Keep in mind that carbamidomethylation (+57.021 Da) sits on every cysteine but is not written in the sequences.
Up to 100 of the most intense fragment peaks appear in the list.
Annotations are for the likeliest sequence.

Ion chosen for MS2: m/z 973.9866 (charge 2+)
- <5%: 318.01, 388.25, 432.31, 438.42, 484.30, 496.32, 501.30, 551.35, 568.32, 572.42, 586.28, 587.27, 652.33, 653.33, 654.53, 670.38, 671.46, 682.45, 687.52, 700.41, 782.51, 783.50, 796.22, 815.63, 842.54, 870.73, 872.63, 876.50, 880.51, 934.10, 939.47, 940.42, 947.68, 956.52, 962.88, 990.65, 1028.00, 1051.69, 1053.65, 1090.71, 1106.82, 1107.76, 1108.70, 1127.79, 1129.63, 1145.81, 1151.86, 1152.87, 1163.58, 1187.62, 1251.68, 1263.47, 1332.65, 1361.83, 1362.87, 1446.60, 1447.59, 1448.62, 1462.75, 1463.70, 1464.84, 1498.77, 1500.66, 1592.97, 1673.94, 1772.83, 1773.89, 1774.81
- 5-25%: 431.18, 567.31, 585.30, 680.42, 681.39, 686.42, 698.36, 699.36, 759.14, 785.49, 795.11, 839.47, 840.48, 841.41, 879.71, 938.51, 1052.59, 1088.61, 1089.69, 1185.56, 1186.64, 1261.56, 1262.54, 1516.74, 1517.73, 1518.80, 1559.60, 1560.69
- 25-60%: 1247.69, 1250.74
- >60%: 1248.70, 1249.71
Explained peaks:
mz,ion
388.25,y3 +NVR
501.30,y4 +L
572.42,y5 +A
686.42,y6 +N
785.49,y7 +V
1185.56,y11
1332.65,y12 +F
1516.74,y14 +PS
759.14,y14^2
318.01,b2 +(ac)-M(ox)Q
431.18,b3 +L
1261.56,b11
1446.60,b13 +NA
1559.60,b14 +L
1772.83,b16 +NV
484.30,y4-17
1498.77,y14-18
432.31,b3 isotope
687.52,y6 isotope
1186.64,y11 isotope
1262.54,b11 isotope
1517.73,y14 isotope
1560.69,b14 isotope
1773.89,b16 isotope
Leading candidate: (ac)-M(ox)QLPSFGDDLVNALNVR
Chance of being right: 90%
Close rivals: -
Modified residues: acetylation on the N-terminus and oxidation on M1 | Molecular formula: C84H135N23O28S | Precursor error: +1.0 ppm | Intensity explained: 22% | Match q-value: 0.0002 | From protein: AB hydrolase-1 domain-containing protein (KP509_25G039400, A0A8T2RPL1) | Species: Ceratopteris richardii | Observed mass: 1945.959 Da | Order not fixed by the main ion series: M1-Q2, P4-S5, G7-L10, N15-V16

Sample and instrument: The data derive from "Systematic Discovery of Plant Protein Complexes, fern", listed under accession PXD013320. Sample: Ceratopteris richardii. Recorded for this sample: run type: fraction series; material: frond extract; extract: native extract, size exclusion chromatography. The proteins underwent trypsin digestion. Spectrometer: Orbitrap Fusion. Fragments were measured at unit resolution, so match them within 0.5 m/z.